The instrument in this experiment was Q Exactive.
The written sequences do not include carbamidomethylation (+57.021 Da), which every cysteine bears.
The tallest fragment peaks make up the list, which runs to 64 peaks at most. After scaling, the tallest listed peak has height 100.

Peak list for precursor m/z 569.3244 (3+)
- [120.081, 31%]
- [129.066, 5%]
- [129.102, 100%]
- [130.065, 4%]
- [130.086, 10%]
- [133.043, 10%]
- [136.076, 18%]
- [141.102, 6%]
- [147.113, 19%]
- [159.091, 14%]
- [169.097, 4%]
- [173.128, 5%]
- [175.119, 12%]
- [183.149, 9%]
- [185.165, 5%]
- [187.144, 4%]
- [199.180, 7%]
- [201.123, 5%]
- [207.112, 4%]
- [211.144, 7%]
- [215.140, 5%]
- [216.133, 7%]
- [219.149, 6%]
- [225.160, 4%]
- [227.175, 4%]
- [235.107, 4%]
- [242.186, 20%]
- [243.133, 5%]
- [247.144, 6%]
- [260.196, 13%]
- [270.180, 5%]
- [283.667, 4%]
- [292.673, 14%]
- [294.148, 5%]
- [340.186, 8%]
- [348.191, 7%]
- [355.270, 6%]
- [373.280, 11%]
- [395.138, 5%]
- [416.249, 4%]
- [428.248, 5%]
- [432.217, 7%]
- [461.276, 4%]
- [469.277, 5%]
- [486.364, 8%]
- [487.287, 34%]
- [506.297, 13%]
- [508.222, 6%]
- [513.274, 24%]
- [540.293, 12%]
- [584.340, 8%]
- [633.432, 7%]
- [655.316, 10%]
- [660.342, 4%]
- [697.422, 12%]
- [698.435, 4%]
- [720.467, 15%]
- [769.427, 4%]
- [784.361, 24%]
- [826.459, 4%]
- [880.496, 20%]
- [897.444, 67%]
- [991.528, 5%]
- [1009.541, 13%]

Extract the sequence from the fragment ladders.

Precursor m/z 569.3244, charge 3+, neutral mass 1704.951 Da.

Stepping through the y ions from the C-terminus, beginning from water plus a proton (19.018):
y1 147.113: +128.095 = K
y2 260.196: +113.083 = L/I
y3 373.280: +113.084 = L/I
y4 486.364: +113.084 = L/I
y5 633.432: +147.068 = F
y6 720.467: +87.035 = S
y7 880.496: +160.029 = C(+57.02)
y8 1009.541: +129.045 = E
From the final y ion to the full peptide (MH+): 696.42 = unidentified residues

b series, reading in from the N-terminus, initial value a proton (1.007):
b2 216.133: +215.126 = possibly K + S (order not shown)
b4 416.249: +200.116 = possibly L/I + S, or T + V (order not shown)
b5 487.287: +71.038 = A
b6 584.340: +97.053 = P
b7 697.422: +113.082 = L/I
b8 826.459: +129.037 = E

That gives (215.126 Da)(200.116 Da)APLECSFLLLK; these steps do not settle the rest. Each L may be isoleucine.

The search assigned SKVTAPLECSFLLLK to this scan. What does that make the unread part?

The gap of 215.126 is SK, calculated 215.127.
The gap of 200.116 is VT, calculated 200.116.
Its calculated mass is 1704.948 Da, and the precursor gives 1704.951.

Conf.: very high, 99%
Matched peaks:
- 120.08: imm F
- 129.10: y1-H2O
- 130.09: y1-NH3
- 133.04: imm C(cam)
- 147.11: y1
- 187.14: y3++
- 216.13: b2
- 242.19: y2-H2O
- 260.20: y2
- 283.67: b6-H2O++
- 292.67: b6++
- 340.19: internal-PLE
- 348.19: internal-SFL
- 355.27: y3-H2O
- 373.28: y3
- 395.14: internal-CSF
- 416.25: b4
- 461.28: internal-SFLL
- 469.28: b5-H2O
- 486.36: y4
- 487.29: b5
- 508.22: internal-CSFL
- 584.34: b6
- 633.43: y5
- 697.42: b7
- 698.44: b7 13C
- 720.47: y6
- 826.46: b8
- 880.50: y7
- 991.53: y8-H2O
- 1009.54: y8